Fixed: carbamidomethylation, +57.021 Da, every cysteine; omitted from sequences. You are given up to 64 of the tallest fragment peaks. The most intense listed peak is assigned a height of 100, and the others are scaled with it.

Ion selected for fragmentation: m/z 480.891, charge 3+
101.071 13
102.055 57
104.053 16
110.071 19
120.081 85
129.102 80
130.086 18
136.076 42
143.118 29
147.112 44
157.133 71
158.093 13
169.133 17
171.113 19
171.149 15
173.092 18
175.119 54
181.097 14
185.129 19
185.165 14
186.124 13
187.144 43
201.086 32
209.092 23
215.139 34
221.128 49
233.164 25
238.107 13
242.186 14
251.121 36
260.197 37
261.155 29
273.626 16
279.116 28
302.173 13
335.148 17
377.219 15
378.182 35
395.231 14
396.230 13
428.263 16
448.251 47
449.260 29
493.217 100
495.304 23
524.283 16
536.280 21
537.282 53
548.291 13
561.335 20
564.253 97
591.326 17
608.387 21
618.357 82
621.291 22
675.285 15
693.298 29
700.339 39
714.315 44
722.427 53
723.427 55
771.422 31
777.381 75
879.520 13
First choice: MFVVAEAEAGTCR
Chance of being right: 0.99
PTMs: only the fixed ones | Elemental formula: C60H97N17O20S2 | Calculated mass: 1439.6537 Da | Matched intensity: 30% | Backbone bonds with an ion: 8 of 12 | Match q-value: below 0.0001 | Protein: Sarcoplasmic/endoplasmic reticulum calcium ATPase 3 (Atp2a3, Q64518) | Location: 366-378 | Species: Mus musculus | Residues the ladder does not order: M1-F2, V4-A5, E6-A7, G10-T11
Peak annotations:
175.119: y1 +R
335.148: y2 +C
493.217: y4 +GT
564.253: y5 +A
693.298: y6 +E
279.116: b2 +MF
378.182: b3 +V
548.291: b5 +VA
158.093: y1-NH3
238.107: y4-H2O(2+)
273.626: y5-H2O(2+)
675.285: y6-H2O
251.121: a2
102.055: E immonium
104.053: M immonium
120.081: F immonium

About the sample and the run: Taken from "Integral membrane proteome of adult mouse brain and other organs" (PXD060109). Source species: Mus musculus. Sample conditions: genotype: wild type; material: spleen; extract: integral membrane fraction (carbonate-extracted); time: adult. Digested with trypsin.